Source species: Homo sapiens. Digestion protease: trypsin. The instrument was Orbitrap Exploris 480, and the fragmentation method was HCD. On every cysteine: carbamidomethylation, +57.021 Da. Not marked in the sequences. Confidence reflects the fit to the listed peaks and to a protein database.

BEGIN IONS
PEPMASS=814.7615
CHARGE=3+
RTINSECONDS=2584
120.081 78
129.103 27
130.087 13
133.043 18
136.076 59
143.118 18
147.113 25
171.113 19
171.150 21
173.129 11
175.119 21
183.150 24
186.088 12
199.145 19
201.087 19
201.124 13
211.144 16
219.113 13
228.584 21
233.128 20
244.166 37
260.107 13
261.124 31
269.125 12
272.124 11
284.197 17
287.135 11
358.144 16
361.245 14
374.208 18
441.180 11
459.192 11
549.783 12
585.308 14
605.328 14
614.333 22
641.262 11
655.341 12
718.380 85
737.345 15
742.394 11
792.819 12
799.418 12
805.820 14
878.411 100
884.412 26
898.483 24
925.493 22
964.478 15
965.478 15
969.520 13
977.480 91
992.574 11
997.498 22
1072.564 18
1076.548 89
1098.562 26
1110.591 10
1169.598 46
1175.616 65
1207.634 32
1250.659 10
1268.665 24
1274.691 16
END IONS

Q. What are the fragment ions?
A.
120.081 imm. F
129.103 y1-H2O
130.087 y1-NH3
136.076 imm. Y
147.113 y1
186.088 b2
244.166 y2
269.125 b3-H2O
287.135 b3
737.345 y6
884.412 y7
997.498 y8
1110.591 y9
1207.634 y10

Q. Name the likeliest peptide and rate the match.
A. ANTVLGQQIYFPIIFSQYDPK - 99%

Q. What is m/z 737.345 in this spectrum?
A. What appears at m/z 737.345 is y6, namely the last 6 residues (SQYDPK), charge 1+.

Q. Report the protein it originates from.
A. Chondroitin sulfate synthase 1 (CHSY1, Q86X52), residues 646 to 666.

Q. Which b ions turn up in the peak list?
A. b2 and b3.